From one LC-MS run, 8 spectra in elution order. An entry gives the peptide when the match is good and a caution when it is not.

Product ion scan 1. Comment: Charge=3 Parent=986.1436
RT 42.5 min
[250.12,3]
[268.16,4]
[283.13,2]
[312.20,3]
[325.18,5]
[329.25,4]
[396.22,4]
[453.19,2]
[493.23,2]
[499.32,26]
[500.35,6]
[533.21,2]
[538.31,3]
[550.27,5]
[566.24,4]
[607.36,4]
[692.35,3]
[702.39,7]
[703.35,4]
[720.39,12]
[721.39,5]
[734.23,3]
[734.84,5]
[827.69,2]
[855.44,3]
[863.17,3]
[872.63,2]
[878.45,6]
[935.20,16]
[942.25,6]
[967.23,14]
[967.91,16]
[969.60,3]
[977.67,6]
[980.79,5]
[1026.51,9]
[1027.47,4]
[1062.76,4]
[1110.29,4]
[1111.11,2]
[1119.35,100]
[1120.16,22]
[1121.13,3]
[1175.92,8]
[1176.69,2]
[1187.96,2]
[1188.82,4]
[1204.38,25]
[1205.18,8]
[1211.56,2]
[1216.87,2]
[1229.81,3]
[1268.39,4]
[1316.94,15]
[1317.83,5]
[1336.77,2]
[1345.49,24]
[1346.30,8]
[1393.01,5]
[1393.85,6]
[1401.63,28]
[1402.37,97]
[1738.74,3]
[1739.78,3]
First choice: GPP(ox)GPQGLP(ox)GLAGTAGEP(ox)GRDGNPGSDGLPGR, 70%
Explained peaks:
329.25 → y3+
499.32 → y5+
855.44 → y9+
969.60 → y10+
1026.51 → y11+
863.17 → y18++
942.25 → y20++
977.67 → y21++
1062.76 → y23++
1119.35 → y24++
1175.92 → y25++
1204.38 → y26++
1268.39 → y27++
1316.94 → y28++
1345.49 → y29++
1401.63 → y30++
935.20 → y30+++
967.23 → y31+++
268.16 → b3+
325.18 → b4+
550.27 → b6+
607.36 → b7+
720.39 → b8+
1229.81 → b27++
312.20 → y3-NH3+
702.39 → b8-H2O+
692.35 → a8+
500.35 → y5+ M+1
721.39 → b8+ M+1
1027.47 → y11+ M+1

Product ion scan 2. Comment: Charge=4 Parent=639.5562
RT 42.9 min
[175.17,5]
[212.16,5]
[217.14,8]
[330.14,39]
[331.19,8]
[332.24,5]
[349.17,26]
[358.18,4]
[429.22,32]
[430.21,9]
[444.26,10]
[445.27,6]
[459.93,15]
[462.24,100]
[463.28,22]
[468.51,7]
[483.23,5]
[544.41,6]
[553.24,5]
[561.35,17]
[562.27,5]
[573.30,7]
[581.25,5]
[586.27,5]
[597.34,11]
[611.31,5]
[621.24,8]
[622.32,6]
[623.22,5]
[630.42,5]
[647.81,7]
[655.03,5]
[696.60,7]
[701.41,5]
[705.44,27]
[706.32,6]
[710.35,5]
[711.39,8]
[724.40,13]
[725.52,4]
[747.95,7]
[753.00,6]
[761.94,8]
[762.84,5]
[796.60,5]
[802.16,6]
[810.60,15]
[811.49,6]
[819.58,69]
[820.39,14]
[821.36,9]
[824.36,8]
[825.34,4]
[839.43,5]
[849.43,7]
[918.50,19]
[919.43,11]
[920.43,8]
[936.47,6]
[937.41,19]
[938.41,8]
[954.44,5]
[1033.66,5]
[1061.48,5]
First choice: TDLNHENLKGGDDLDPN(-nh3)YVLSSR, 75%
Explained peaks:
175.17 → y1+
349.17 → y3+
462.24 → y4+
561.35 → y5+
724.40 → y6+
918.50 → y8+
459.93 → y8++
217.14 → b2+
330.14 → b3+
581.25 → b5+
710.35 → b6+
824.36 → b7+
937.41 → b8+
647.81 → b12++
705.44 → b13++
761.94 → b14++
819.58 → b15++
444.26 → b4+ or y4-H2O+
463.28 → y4+ M+1
562.27 → y5+ M+1
725.52 → y6+ M+1
825.34 → b7+ M+1
938.41 → b8+ M+1

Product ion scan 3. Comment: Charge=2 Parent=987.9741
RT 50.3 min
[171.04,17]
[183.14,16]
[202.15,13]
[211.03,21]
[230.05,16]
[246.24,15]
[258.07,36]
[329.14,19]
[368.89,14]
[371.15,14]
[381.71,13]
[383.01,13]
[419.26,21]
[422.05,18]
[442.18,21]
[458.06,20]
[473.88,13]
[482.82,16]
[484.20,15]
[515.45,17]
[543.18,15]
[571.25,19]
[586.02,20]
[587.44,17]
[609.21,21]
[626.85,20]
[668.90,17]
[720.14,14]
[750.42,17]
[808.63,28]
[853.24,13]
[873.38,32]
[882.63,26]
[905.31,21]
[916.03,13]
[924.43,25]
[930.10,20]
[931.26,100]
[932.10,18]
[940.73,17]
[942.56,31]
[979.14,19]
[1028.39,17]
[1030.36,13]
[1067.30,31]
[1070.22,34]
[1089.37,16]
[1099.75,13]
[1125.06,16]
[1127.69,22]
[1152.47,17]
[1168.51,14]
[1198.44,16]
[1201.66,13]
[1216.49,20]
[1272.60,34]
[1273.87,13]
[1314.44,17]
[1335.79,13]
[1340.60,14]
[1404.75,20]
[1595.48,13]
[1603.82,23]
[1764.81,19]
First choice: IPC(cam)AEMSDKGLYSFEVK as its M+1 isotope, 99%
Explained peaks:
246.24 → y2+
609.21 → y5+
942.56 → y8+
1070.22 → y9+
1272.60 → y11+
1603.82 → y14+
882.63 → y15++
931.26 → y16++
211.03 → b2+
371.15 → b3+
442.18 → b4+
571.25 → b5+
1089.37 → b10+
924.43 → y8-H2O+
1168.51 → y10-NH3+
873.38 → y15-H2O++
183.14 → a2+
543.18 → a5+

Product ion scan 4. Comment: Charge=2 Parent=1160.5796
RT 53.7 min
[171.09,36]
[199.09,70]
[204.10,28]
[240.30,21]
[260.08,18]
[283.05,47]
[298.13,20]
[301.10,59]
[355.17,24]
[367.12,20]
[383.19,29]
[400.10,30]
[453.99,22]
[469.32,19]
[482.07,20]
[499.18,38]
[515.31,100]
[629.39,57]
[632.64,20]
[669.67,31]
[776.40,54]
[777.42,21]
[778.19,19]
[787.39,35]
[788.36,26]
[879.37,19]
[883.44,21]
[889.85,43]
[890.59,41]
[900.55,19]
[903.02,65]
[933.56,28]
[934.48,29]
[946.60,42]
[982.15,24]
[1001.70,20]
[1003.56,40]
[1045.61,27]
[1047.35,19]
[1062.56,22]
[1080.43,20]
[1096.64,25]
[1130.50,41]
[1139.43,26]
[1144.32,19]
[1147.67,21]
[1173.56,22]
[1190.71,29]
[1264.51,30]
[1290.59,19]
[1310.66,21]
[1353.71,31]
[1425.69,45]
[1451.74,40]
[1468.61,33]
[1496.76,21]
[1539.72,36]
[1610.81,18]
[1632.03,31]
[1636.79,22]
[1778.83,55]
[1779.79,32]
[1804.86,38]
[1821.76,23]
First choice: VVVNSPANADYQER(cit)FNPSALK, 90%
Explained peaks:
260.08 → y2+
515.31 → y5+
629.39 → y6+
776.40 → y7+
933.56 → y8+
1062.56 → y9+
1190.71 → y10+
1353.71 → y11+
1468.61 → y12+
1539.72 → y13+
1821.76 → y16+
199.09 → b2+
298.13 → b3+
499.18 → b5+
1130.50 → b11+
1173.56 → y10-NH3+
1636.79 → y14-NH3+
1804.86 → y16-NH3+
171.09 → a2+
777.42 → y7+ M+1

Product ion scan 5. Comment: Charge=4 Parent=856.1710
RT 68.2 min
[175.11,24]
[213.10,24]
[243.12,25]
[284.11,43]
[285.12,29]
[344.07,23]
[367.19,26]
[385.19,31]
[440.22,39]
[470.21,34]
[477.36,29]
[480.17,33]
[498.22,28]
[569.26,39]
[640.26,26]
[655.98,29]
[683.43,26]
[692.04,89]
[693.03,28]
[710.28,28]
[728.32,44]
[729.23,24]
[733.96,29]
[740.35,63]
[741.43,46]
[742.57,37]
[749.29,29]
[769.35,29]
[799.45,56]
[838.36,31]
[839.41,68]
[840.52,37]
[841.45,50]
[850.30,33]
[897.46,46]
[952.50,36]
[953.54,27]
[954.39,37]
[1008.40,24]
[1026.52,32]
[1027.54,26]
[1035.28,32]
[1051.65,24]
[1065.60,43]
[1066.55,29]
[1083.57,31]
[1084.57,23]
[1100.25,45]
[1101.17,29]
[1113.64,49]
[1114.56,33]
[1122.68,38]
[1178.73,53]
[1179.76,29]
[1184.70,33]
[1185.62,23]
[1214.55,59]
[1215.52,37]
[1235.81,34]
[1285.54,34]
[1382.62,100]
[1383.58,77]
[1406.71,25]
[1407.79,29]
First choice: FHEFHSPALEDADFENKPMILLVGQYSTGK as its M+1 isotope, 75%
Explained peaks:
683.43 → y6+
740.35 → y7+
839.41 → y8+
952.50 → y9+
1065.60 → y10+
1406.71 → y13+
1113.64 → y20++
954.39 → y26+++
477.36 → b8++
655.98 → b11++
749.29 → b13++
1008.40 → b17++
1178.73 → y11+ or b20++
840.52 → y8+ M+1
953.54 → y9+ M+1

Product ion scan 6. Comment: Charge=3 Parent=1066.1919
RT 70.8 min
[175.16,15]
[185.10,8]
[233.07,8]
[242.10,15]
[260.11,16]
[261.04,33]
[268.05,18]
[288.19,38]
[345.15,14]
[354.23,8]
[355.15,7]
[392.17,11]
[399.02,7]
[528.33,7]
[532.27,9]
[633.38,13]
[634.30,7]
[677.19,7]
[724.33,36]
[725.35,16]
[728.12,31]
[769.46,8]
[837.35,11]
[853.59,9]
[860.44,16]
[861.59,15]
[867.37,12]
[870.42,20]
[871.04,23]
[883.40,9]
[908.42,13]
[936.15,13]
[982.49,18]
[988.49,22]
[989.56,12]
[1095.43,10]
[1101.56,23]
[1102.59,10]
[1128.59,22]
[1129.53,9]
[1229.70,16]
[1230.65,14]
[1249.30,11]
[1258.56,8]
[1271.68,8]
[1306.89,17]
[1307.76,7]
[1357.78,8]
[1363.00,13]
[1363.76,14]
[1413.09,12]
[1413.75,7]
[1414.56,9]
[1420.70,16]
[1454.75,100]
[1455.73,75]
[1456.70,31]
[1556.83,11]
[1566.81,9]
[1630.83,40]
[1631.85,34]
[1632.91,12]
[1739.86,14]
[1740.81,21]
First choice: no reliable match

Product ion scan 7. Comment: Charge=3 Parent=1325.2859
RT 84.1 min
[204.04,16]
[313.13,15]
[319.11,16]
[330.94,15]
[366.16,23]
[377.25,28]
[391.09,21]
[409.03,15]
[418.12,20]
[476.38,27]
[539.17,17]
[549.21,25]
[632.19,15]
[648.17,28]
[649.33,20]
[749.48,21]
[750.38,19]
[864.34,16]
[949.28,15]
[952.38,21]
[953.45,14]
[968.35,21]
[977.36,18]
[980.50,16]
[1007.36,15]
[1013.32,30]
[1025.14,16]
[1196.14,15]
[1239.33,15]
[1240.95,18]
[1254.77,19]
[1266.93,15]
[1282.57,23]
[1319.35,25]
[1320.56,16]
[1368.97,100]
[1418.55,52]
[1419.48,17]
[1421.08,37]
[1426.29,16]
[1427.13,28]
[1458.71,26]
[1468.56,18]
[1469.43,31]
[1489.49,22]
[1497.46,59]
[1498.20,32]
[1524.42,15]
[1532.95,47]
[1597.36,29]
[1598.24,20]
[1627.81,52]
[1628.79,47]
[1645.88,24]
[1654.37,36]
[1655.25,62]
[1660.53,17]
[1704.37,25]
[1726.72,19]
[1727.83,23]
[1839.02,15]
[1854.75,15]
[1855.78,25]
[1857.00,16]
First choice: FTC(cam)SAVNEAGTVSTSC(cam)YLAVQVSEEFEKETTAVTEK as its M+1 isotope, 90%
Explained peaks:
377.25 → y3+
476.38 → y4+
749.48 → y7+
1282.57 → y11+
1627.81 → y14+
1726.72 → y15+
1854.75 → y16+
1013.32 → y18++
1368.97 → y24++
1418.55 → y25++
1468.56 → y26++
1497.46 → y27++
1532.95 → y28++
1597.36 → y29++
1654.37 → y30++
409.03 → b3+
980.50 → b9+
549.21 → b5-H2O+
539.17 → a5+
952.38 → a9+
648.17 → y6+ or b6-H2O+
1319.35 → parent-H2O+++
1628.79 → y14+ M+1
1727.83 → y15+ M+1

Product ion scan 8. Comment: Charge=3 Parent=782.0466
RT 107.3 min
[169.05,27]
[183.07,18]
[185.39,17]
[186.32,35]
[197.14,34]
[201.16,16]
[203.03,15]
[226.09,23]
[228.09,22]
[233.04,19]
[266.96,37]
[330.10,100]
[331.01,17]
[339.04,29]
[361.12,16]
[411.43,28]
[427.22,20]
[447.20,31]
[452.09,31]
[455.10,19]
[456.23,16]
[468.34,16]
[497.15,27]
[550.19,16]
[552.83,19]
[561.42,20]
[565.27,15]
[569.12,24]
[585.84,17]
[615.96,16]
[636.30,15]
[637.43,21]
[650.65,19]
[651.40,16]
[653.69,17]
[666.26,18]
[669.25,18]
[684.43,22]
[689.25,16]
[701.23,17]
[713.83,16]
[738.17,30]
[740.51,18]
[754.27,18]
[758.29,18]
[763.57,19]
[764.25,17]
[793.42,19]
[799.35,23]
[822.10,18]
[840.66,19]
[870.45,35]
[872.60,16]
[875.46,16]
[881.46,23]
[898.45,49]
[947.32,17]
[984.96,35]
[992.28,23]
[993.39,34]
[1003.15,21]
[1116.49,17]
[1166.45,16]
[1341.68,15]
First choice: unassigned

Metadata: organism=Homo sapiens. Recorded for this sample: material: skeletal muscle biopsy; clinical group: healthy (no neuromuscular disorder); extract: whole tissue protein lysate, tryptic digest. The proteins underwent trypsin digestion. MS/MS on Orbitrap Fusion Lumos, fragmentation by HCD. Low-resolution MS/MS; allow 0.5 m/z on fragment masses.